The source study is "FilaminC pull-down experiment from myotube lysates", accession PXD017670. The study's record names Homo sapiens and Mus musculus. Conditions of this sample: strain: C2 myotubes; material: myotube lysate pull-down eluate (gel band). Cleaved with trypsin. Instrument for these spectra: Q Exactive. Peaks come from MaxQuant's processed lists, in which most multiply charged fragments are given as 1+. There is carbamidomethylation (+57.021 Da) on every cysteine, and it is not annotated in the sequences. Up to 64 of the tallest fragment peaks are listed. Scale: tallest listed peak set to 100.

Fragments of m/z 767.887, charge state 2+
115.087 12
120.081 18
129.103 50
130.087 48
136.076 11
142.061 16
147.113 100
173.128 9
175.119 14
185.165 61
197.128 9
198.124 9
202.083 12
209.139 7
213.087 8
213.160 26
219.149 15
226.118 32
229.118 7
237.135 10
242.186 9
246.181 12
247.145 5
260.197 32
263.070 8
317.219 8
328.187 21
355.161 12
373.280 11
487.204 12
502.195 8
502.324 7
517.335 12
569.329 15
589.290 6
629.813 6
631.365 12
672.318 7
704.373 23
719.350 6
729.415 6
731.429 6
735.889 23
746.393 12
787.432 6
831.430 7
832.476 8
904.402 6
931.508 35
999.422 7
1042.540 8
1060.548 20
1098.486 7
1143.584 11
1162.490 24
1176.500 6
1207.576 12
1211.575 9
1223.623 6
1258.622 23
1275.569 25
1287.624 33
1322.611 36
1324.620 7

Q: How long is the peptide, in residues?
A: 13 residues in total.

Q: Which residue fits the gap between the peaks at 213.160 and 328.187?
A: The distance between the peaks is 115.027, which fits the residue mass of aspartate (D), 115.027.

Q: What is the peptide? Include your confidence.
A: VLDM(ox)EGKDEELIK
Est. probability: 0.99
Next best: nothing close

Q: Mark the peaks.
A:
129.10 → y1-H2O
130.09 → y1-NH3
147.11 → y1
185.17 → a2
213.16 → b2
229.12 → internal-LD
242.19 → y2-H2O
260.20 → y2
263.07 → internal-DM(ox)
328.19 → b3
373.28 → y3
487.20 → internal-DEEL
502.32 → y4
631.37 → y5
735.89 → precursor-CH4SO++
746.39 → y6
904.40 → b8
931.51 → y8
1042.54 → y9-H2O
1060.55 → y9
1098.49 → b10-CH4SO
1143.58 → y10-CH4SO
1162.49 → b10
1207.58 → y10
1211.58 → b11-CH4SO
1258.62 → y11-CH4SO
1275.57 → b11
1322.61 → y11

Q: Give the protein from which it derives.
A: Filamin A-interacting protein 1-like (FILIP1L, Q4L180, Homo sapiens), residues 379 to 391 (other genes whose proteins hold it: 1).

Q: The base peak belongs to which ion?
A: Peak m/z 147.113 -> y1: the last residue (K), charge 1+.